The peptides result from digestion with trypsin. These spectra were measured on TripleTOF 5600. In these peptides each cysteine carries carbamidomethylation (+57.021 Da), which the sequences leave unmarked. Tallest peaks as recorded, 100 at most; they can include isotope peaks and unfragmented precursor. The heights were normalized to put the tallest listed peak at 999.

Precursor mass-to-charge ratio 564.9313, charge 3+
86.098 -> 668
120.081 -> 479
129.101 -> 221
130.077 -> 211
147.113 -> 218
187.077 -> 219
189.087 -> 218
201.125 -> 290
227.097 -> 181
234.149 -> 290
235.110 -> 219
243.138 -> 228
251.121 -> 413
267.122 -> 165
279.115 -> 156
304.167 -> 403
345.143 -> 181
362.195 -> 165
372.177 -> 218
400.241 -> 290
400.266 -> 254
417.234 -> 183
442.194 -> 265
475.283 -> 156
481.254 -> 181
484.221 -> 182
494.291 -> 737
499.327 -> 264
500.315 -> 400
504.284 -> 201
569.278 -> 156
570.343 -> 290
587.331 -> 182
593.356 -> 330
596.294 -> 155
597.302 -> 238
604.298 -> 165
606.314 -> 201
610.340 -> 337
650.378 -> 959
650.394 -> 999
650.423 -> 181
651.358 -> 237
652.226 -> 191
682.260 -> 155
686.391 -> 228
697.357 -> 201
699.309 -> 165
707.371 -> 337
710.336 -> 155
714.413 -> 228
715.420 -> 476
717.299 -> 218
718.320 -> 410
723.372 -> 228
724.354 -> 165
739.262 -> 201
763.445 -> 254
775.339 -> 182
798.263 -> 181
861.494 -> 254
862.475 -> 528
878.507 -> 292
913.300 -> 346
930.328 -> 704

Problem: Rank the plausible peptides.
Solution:
1. MFYGNSDDIGVFLSK - 0.99

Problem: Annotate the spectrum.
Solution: 650.394 (y(6)), 494.291 (y(4)), 930.328 (b(8)), 86.098 (L/I immonium), 120.081 (F immonium), 251.121 (a(2)), 304.167 (int GVF), 913.300 (b(8)-17), 593.356 (y(5)), 878.507 (y(8)), 234.149 (y(2)), 129.101 (y(1)-18), 147.113 (y(1)), 798.263 (b(7)-17), 279.115 (b(2)), 682.260 (b(6)-18)

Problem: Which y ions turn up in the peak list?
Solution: y1, y2, y4, y5, y6 and y8.

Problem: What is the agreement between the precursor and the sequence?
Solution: Error -8.5 ppm vs. calculated m/z 564.9361.